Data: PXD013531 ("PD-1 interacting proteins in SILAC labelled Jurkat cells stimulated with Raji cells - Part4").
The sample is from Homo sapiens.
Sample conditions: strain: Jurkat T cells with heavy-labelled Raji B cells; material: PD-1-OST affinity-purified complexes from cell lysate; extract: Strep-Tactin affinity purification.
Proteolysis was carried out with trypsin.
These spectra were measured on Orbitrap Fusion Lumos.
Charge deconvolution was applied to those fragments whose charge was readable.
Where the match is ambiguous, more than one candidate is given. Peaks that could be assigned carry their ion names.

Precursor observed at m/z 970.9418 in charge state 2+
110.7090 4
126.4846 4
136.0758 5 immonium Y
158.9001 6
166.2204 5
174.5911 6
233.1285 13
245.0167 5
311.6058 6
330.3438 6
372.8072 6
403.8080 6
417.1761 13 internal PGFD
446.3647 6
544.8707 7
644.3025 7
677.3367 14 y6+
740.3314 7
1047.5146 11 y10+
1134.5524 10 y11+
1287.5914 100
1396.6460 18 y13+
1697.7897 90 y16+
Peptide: ENPGFDFSGAEISGNYTK(+8.01)
P(correct): 0.90
Next best: none
Precursor mass error: +0.6 ppm
Explained intensity: 45%
Backbone bonds with an ion: 5 of 17
Protein: NudC domain-containing protein 2 (NUDCD2, Q8WVJ2)
Residues: 130-147
Neutral mass: 1939.869 Da